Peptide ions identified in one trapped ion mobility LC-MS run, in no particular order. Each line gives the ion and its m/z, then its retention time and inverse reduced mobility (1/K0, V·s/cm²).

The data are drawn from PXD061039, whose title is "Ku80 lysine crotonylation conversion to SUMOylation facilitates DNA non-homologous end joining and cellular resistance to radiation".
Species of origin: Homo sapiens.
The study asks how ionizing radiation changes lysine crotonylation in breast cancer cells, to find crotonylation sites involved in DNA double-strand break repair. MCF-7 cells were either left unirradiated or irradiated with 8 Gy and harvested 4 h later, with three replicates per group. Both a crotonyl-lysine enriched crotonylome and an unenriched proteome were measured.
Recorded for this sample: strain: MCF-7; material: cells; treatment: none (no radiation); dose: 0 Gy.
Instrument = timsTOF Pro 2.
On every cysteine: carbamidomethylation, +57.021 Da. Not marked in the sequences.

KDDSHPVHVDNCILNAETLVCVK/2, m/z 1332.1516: 44.2 min, 1/K0 1.350
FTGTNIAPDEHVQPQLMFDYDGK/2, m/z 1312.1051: 55.1 min, 1/K0 1.328
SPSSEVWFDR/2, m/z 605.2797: 30.6 min, 1/K0 0.904
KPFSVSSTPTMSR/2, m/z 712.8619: 14.4 min, 1/K0 0.992
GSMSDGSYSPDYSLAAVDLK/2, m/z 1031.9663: 53.0 min, 1/K0 1.179
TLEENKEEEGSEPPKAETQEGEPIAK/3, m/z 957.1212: 11.0 min, 1/K0 1.025
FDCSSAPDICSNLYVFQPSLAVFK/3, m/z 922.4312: 81.6 min, 1/K0 1.000
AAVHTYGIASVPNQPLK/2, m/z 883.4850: 28.6 min, 1/K0 1.133
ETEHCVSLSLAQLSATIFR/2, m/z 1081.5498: 76.4 min, 1/K0 1.239
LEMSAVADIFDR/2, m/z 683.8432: 66.2 min, 1/K0 0.977
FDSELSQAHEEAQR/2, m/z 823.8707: 10.5 min, 1/K0 1.124
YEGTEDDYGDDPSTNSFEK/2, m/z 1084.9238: 29.1 min, 1/K0 1.166
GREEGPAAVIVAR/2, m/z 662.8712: 15.1 min, 1/K0 0.969
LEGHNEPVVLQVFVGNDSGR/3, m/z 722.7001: 53.3 min, 1/K0 0.896
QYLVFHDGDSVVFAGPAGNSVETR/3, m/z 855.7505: 52.7 min, 1/K0 0.970
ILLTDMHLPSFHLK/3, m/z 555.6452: 61.3 min, 1/K0 0.856
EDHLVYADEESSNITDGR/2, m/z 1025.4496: 24.7 min, 1/K0 1.188
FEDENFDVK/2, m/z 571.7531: 22.7 min, 1/K0 0.903
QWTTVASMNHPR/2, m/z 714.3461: 14.2 min, 1/K0 1.027
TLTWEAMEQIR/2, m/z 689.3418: 50.1 min, 1/K0 0.974
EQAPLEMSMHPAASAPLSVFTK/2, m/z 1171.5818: 59.8 min, 1/K0 1.307
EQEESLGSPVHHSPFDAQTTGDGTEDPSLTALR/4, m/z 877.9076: 43.4 min, 1/K0 0.955
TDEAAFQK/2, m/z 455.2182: 4.9 min, 1/K0 0.782
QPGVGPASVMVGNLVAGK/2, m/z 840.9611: 54.6 min, 1/K0 1.097
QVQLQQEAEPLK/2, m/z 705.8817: 21.6 min, 1/K0 0.998
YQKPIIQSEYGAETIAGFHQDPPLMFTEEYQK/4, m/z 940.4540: 62.6 min, 1/K0 0.956
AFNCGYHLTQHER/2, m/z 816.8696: 7.6 min, 1/K0 1.099
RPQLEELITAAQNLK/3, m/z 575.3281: 55.7 min, 1/K0 0.888
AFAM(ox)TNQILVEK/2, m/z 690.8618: 29.2 min, 1/K0 1.009
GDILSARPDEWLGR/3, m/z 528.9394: 49.0 min, 1/K0 0.802
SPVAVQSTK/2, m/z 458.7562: 0.6 min, 1/K0 0.818
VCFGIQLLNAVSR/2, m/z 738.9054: 70.7 min, 1/K0 1.031
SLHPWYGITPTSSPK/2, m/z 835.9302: 32.1 min, 1/K0 1.092
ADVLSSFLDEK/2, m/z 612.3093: 57.4 min, 1/K0 0.936
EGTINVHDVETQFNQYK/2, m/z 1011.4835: 41.0 min, 1/K0 1.186
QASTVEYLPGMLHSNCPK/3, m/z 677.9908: 35.0 min, 1/K0 0.987
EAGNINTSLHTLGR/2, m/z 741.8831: 18.2 min, 1/K0 1.055
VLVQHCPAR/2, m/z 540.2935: 3.6 min, 1/K0 0.883
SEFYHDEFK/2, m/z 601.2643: 14.7 min, 1/K0 0.927
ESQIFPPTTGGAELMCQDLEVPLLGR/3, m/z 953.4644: 81.6 min, 1/K0 1.033
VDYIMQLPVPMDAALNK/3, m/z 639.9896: 77.4 min, 1/K0 0.867
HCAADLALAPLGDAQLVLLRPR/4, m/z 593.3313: 69.3 min, 1/K0 0.926
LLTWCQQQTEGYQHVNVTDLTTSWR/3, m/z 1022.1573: 62.3 min, 1/K0 1.058
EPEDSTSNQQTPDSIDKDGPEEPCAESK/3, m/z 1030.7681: 16.2 min, 1/K0 1.015
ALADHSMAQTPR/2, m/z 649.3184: 7.1 min, 1/K0 0.990
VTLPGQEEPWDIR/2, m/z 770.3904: 49.6 min, 1/K0 1.032
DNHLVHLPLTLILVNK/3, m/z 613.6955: 67.6 min, 1/K0 0.898
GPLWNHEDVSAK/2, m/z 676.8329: 14.0 min, 1/K0 0.992
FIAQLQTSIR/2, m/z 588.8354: 35.5 min, 1/K0 0.912
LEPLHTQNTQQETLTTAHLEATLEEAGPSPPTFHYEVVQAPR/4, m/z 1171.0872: 61.4 min, 1/K0 1.188
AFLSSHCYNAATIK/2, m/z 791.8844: 21.6 min, 1/K0 1.105
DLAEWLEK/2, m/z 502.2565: 51.7 min, 1/K0 0.870
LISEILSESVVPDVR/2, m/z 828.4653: 67.3 min, 1/K0 1.133
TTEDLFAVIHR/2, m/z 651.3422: 42.7 min, 1/K0 0.983
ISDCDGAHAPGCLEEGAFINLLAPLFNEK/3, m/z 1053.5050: 86.1 min, 1/K0 1.060
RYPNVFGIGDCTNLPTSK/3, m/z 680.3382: 44.7 min, 1/K0 0.882
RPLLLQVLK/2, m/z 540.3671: 37.2 min, 1/K0 0.906
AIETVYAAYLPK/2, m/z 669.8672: 50.1 min, 1/K0 1.033
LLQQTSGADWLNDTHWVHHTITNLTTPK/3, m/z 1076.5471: 57.6 min, 1/K0 1.164
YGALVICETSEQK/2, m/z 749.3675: 26.6 min, 1/K0 1.038
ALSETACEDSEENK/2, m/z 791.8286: 6.7 min, 1/K0 1.016
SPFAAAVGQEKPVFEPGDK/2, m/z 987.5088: 36.8 min, 1/K0 1.251
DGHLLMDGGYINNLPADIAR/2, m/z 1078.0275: 62.7 min, 1/K0 1.236
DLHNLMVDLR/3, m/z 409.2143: 47.0 min, 1/K0 0.764
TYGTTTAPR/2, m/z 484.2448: 5.1 min, 1/K0 0.835
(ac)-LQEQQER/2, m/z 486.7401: 11.6 min, 1/K0 0.823